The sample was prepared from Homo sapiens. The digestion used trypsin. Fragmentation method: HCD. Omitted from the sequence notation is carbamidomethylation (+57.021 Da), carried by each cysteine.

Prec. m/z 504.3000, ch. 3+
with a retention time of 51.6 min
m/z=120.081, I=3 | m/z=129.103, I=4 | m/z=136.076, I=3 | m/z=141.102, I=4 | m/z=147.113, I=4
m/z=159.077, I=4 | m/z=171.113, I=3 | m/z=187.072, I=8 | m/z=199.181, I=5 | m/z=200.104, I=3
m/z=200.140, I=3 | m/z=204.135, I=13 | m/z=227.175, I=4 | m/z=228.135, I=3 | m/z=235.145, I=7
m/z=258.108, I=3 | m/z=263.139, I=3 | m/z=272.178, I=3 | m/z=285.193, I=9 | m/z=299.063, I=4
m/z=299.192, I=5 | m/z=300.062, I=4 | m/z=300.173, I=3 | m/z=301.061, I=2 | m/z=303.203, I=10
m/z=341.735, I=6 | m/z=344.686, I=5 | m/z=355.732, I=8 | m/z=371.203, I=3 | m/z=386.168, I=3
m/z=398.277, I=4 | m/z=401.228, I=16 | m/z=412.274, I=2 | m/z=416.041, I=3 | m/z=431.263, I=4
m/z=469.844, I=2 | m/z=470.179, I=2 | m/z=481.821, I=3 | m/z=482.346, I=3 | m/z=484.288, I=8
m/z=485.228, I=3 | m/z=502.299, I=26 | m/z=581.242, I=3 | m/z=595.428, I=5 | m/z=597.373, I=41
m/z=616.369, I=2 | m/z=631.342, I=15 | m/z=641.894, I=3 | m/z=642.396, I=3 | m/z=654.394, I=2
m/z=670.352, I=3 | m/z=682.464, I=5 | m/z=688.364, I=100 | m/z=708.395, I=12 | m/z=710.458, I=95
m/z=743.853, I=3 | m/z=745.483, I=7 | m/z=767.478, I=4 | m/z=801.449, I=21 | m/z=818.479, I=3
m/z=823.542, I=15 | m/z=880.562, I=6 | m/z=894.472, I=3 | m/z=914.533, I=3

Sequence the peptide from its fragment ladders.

The precursor ion (m/z 504.3000, charge 3+) has a neutral mass of 1509.878 Da.

Reading from the C-terminal end, the y series starts at water plus a proton (19.018):
y1 147.113: +128.095 = K
y2 204.135: +57.022 = G
y3 303.203: +99.068 = V
y4 431.263: +128.060 = Q
y5 502.299: +71.036 = A
y6 631.342: +129.043 = E
y7 688.364: +57.022 = G
y8 801.449: +113.085 = L/I
y9 914.533: +113.084 = L/I
What is left from the last y ion to MH+: 596.35 = residues not identified by this step

b ladder, starting at 1.007 for a proton, read from the N-terminus:
b? 371.203: +370.196 = residues not identified by this step
b? 484.288: +113.085 = L/I
b? 597.373: +113.085 = L/I
b? 710.458: +113.085 = L/I
b? 823.542: +113.084 = L/I
b? 880.562: +57.020 = G

Together the steps give <370.196>LLLLGEAQVGK, with each open stretch written as its mass. L is written for L/I.

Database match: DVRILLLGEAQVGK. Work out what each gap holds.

370.196 Da is DVR, whose residues add up to 370.196.
Peptide mass: 1509.888 Da (calculated).

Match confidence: probable, 90%
Peak labels:
688.364 y7
710.458 b6
597.373 b5
502.299 y5
801.449 y8
401.228 y8++
823.542 b7
631.342 y6
204.135 y2
303.203 y3
285.193 y3-H2O
355.732 b6++
484.288 b4
187.072 int. GE
880.562 b8
199.181 int. IL-CO
344.686 y7++
299.192 b5++
682.464 a6
431.263 y4
159.077 int. GE-CO
147.113 y1
227.175 int. IL
129.103 y1-H2O
171.113 int. LG
914.533 y9
386.168 int. GEAQ
200.140 int. QV-CO
670.352 y7-H2O
228.135 int. QV
371.203 b3
258.108 int. GEA
482.346 int. VRIL
200.104 int. AQ
654.394 b12++
412.274 b7++